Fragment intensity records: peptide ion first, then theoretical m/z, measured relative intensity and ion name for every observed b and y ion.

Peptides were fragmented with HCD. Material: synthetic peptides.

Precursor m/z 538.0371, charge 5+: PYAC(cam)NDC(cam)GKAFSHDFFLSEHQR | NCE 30
peak(175.119, 16) [y1]
peak(220.622, 28) [y3++]
peak(261.123, 23) [b2]
peak(303.178, 30) [y2]
peak(328.659, 16) [y5++]
peak(332.160, 6) [b3]
peak(385.201, 15) [y6++]
peak(439.211, 5) [y10+++]
peak(440.236, 40) [y3]
peak(458.735, 19) [y7++]
peak(517.244, 5) [y12+++]
peak(532.270, 25) [y8++]
peak(540.923, 19) [y13+++]
peak(541.882, 31) [b14+++]
peak(569.279, 30) [y4]
peak(583.622, 5) [y14+++]
peak(590.905, 12) [b15+++]
peak(602.629, 13) [y15+++]
peak(639.928, 14) [b16+++]
peak(655.972, 21) [y16+++]
peak(656.311, 100) [y5]
peak(658.313, 18) [y10++]
peak(694.315, 23) [y17+++]
peak(701.829, 20) [y11++]
peak(721.261, 15) [b6]
peak(732.329, 31) [y18+++]
peak(769.395, 48) [y6]
peak(775.363, 15) [y12++]
peak(785.672, 52) [y19+++]
peak(809.352, 39) [y20+++]
peak(810.881, 24) [y13++]
peak(916.464, 40) [y7]
peak(983.455, 7) [y16++]
peak(1040.968, 4) [y17++]
peak(1063.532, 17) [y8]
peak(1178.559, 18) [y9]

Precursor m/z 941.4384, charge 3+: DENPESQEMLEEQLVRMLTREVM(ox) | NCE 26
peak(166.053, 13) [y1]
peak(245.077, 52) [b2]
peak(359.120, 43) [b3]
peak(696.379, 10) [y11++]
peak(764.397, 31) [y6]
peak(825.421, 37) [y13++]
peak(881.963, 21) [y14++]
peak(947.483, 41) [y15++]
peak(1012.005, 32) [y16++]
peak(1076.034, 27) [y17++]
peak(1119.550, 76) [y18++]
peak(1184.071, 22) [y19++]
peak(1232.598, 100) [y20++]
peak(1289.619, 15) [y21++]

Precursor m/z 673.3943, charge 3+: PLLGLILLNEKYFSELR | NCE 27
peak(175.119, 2) [y1]
peak(211.144, 47) [b2]
peak(288.203, 7) [y2]
peak(324.228, 13) [b3]
peak(326.177, 1) [y5++]
peak(381.250, 5) [b4]
peak(407.708, 1) [y6++]
peak(417.246, 1) [y3]
peak(471.756, 1) [y7++]
peak(494.334, 7) [b5]
peak(504.278, 4) [y4]
peak(536.277, 1) [y8++]
peak(593.299, 4) [y9++]
peak(607.418, 6) [b6]
peak(649.841, 6) [y10++]
peak(651.346, 7) [y5]
peak(684.419, 1) [b12++]
peak(706.383, 11) [y11++]
peak(720.502, 4) [b7]
peak(757.953, 1) [b13++]
peak(762.925, 21) [y12++]
peak(814.409, 10) [y6]
peak(819.467, 10) [y13++]
peak(833.586, 2) [b8]
peak(847.977, 56) [y14++]
peak(904.519, 100) [y15++]
peak(942.504, 3) [y7]
peak(947.629, 1) [b9]
peak(961.062, 19) [y16++]
peak(1071.547, 1) [y8]
peak(1076.671, 1) [b10]
peak(1185.590, 4) [y9]
peak(1298.674, 3) [y10]
peak(1411.758, 1) [y11]

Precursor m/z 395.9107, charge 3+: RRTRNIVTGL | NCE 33
peak(132.102, 100) [y1]
peak(157.108, 9) [b2++]
peak(189.123, 65) [y2]
peak(285.683, 7) [b4++]
peak(342.704, 35) [b5++]
peak(399.246, 29) [b6++]
peak(448.780, 26) [b7++]
peak(527.815, 45) [b9++]

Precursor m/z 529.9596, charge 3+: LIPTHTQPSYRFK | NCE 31
peak(147.113, 7) [y1]
peak(227.175, 12) [b2]
peak(294.181, 1) [y2]
peak(399.219, 5) [y6++]
peak(513.772, 1) [y8++]
peak(582.301, 17) [y9++]
peak(613.346, 2) [y4]
peak(632.825, 9) [y10++]
peak(681.352, 100) [y11++]
peak(700.378, 2) [y5]
peak(737.894, 3) [y12++]
peak(797.430, 21) [y6]
peak(925.489, 5) [y7]
peak(1026.537, 7) [y8]
peak(1163.596, 1) [y9]

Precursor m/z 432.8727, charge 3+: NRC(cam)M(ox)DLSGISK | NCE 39
peak(147.113, 30) [y1]
peak(216.095, 7) [b3++]
peak(234.145, 100) [y2]
peak(246.145, 1) [y5++]
peak(271.151, 27) [b2]
peak(289.612, 2) [b4++]
peak(347.126, 2) [b5++]
peak(347.229, 9) [y3]
peak(404.250, 20) [y4]
peak(431.182, 32) [b3]
peak(491.282, 44) [y5]
peak(532.237, 2) [b9++]
peak(578.217, 7) [b4]
peak(604.366, 4) [y6]
peak(693.244, 31) [b5]
peak(719.393, 2) [y7]
peak(806.328, 1) [b6]

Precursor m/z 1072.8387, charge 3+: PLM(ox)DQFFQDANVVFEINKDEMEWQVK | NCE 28
peak(147.113, 33) [y1]
peak(211.144, 44) [b2]
peak(246.181, 23) [y2]
peak(358.180, 50) [b3]
peak(374.240, 19) [y3]
peak(473.206, 48) [b4]
peak(560.319, 46) [y4]
peak(601.265, 39) [b5]
peak(653.808, 28) [y10++]
peak(689.362, 25) [y5]
peak(748.333, 51) [b6]
peak(774.872, 15) [y12++]
peak(848.406, 43) [y13++]
peak(895.402, 20) [b7]
peak(1023.460, 23) [b8]
peak(1097.528, 35) [y18++]
peak(1161.557, 50) [y19++]
peak(1192.567, 28) [y9]
peak(1235.091, 58) [y20++]
peak(1306.610, 50) [y10]
peak(1308.626, 100) [y21++]
peak(1372.655, 27) [y22++]
peak(1419.694, 31) [y11]
peak(1422.138, 25) [b23++]
peak(1422.636, 24) [b12]
peak(1430.168, 26) [y23++]
peak(1695.805, 30) [y13]

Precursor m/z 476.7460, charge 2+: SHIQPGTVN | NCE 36
peak(133.061, 38) [y1]
peak(225.098, 75) [b2]
peak(338.182, 71) [b3]
peak(361.185, 13) [b7++]
peak(466.241, 100) [b4]
peak(487.251, 7) [y5]
peak(620.315, 15) [b6]
peak(721.363, 16) [b7]

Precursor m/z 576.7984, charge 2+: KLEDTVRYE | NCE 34
peak(148.060, 4) [y1]
peak(242.186, 14) [b2]
peak(311.124, 9) [y2]
peak(371.229, 7) [b3]
peak(421.740, 7) [b7++]
peak(456.209, 1) [y7++]
peak(467.225, 9) [y3]
peak(486.256, 7) [b4]
peak(503.272, 3) [b8++]
peak(566.293, 9) [y4]
peak(587.304, 1) [b5]
peak(667.341, 43) [y5]
peak(686.372, 1) [b6]
peak(782.368, 40) [y6]
peak(842.473, 1) [b7]
peak(911.411, 100) [y7]
peak(1005.536, 1) [b8]
peak(1024.495, 77) [y8]

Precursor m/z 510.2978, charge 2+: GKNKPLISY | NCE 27
peak(182.081, 44) [y1]
peak(186.124, 33) [b2]
peak(269.113, 100) [y2]
peak(300.167, 5) [b3]
peak(319.703, 1) [b6++]
peak(376.245, 21) [b7++]
peak(382.197, 5) [y3]
peak(419.761, 38) [b8++]
peak(428.262, 15) [b4]
peak(481.787, 5) [y8++]
peak(495.281, 1) [y4]
peak(525.314, 1) [b5]
peak(592.334, 16) [y5]
peak(638.398, 9) [b6]
peak(720.429, 6) [y6]
peak(751.482, 49) [b7]
peak(834.472, 27) [y7]

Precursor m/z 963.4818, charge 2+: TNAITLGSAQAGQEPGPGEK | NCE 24
peak(287.135, 37) [b3]
peak(400.219, 25) [b4]
peak(430.230, 7) [y4]
peak(584.304, 77) [y6]
peak(614.351, 11) [b6]
peak(671.372, 8) [b7]
peak(713.346, 25) [y7]
peak(713.352, 25) [y15++]
peak(763.876, 14) [y16++]
peak(898.427, 41) [y9]
peak(969.464, 47) [y10]
peak(1097.522, 16) [y11]
peak(1168.559, 31) [y12]
peak(1255.591, 28) [y13]
peak(1312.613, 100) [y14]
peak(1342.660, 32) [b14]
peak(1425.697, 32) [y15]
peak(1526.745, 40) [y16]